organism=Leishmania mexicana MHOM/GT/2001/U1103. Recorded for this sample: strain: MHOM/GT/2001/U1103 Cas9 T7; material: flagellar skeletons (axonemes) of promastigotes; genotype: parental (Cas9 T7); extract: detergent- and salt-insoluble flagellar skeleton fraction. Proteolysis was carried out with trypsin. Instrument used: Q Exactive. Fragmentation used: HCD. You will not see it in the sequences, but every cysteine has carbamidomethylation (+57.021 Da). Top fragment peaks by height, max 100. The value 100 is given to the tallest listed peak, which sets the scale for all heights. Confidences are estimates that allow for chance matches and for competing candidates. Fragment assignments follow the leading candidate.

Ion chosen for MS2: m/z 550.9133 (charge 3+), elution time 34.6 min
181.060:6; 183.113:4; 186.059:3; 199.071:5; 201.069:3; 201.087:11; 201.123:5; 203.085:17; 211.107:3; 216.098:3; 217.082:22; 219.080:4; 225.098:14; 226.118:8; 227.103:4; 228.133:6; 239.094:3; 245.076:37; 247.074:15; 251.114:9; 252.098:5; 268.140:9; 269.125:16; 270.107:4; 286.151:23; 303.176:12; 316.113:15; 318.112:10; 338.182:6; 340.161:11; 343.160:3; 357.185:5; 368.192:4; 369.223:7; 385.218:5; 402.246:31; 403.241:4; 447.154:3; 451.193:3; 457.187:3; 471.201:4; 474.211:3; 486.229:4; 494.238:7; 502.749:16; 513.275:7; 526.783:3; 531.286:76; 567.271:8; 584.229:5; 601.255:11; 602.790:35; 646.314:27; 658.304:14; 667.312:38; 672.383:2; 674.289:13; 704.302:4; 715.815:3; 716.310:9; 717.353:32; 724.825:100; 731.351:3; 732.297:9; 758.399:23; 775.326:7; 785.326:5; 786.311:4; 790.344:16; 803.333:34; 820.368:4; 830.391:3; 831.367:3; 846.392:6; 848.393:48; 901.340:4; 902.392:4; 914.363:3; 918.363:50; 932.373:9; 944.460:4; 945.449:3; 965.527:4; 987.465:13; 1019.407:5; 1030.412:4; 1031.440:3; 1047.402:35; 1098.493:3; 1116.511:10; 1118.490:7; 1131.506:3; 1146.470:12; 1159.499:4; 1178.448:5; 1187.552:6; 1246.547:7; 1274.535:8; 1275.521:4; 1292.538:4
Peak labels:
303.176: y2+
402.246: y3+
531.286: y4+
646.314: y5+
717.353: y6+
848.393: y7+
502.749: y8++
567.271: y9++
602.790: y10++
667.312: y11++
724.825: y12++
790.344: y13++
203.085: b2+
318.112: b3+
447.154: b4+
803.333: b7+
286.151: y2-NH3+
385.218: y3-NH3+
513.275: y4-H2O+
831.367: y7-NH3+
987.465: y8-NH3+
494.238: y8-NH3++
1116.511: y9-NH3+
1187.552: y10-NH3+
658.304: y11-H2O++
715.815: y12-H2O++
716.310: y12-NH3++
785.326: b7-H2O+
786.311: b7-NH3+
201.087: internal EA
217.082: internal DE-CO
219.080: internal MD-CO
228.133: internal VQ
245.076: internal DE
247.074: internal MD
316.113: internal DEA
357.185: internal AER
474.211: internal RMAD
486.229: internal EAER
Matches:
1. AMDEAERMADEVQR	0.99
Modifications: none
Theoretical neutral mass: 1649.7138 Da
Mass error: +2.6 ppm
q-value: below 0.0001
Organism: Leishmania mexicana